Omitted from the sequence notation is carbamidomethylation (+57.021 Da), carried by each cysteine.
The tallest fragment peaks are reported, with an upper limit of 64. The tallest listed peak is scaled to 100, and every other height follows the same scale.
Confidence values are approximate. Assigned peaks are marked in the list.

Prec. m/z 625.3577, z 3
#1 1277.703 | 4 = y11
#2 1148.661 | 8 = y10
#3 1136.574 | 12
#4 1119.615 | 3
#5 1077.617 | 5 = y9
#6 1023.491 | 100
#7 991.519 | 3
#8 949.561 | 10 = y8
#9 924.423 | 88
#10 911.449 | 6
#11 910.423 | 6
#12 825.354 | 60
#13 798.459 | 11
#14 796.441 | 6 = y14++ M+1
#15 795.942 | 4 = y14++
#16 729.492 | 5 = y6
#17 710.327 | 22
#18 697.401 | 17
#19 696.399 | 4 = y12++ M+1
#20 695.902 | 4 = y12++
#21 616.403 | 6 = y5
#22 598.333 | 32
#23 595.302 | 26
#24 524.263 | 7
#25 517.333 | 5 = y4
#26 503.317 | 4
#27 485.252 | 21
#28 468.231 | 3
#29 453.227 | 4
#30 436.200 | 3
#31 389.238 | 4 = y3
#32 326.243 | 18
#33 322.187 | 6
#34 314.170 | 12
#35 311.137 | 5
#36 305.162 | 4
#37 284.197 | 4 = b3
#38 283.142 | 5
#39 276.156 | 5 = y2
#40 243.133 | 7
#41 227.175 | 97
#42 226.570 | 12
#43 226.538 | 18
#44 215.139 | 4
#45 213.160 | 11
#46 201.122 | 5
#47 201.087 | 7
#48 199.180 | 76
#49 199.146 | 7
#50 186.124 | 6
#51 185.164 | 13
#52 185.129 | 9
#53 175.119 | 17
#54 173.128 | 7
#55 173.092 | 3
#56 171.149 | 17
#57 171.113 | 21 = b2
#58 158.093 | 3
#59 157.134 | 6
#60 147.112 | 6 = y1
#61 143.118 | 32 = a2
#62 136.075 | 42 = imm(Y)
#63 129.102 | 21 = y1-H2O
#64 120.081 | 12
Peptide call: AVIAELEAQGYLVKIEK
Est. probability: 0.99
Other candidates: none
Modifications: none; Intensity explained: 19%; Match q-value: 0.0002; Protein match: Valine--tRNA ligase (valS, H9UBI1); Precursor neutral mass: 1873.051 Da
Apparently also in the isolation window: ILVVDDAAFMR (2+, m/z 625.33): 175.119 = y1, 227.175 = b2, 326.243 = b3, 453.227 = y3, 524.263 = y4, 595.302 = y5, 710.327 = y6, 825.354 = y7, 924.423 = y8, 1023.491 = y9, 1136.574 = y10

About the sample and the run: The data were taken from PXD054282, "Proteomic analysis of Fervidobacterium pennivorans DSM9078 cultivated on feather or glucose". This one is from Fervidobacterium pennivorans DSM 9078. The sample: strain: DSM 9078; genome: CP003260. Peptides were generated by digestion with trypsin. Instrument of acquisition: Orbitrap Exploris 480.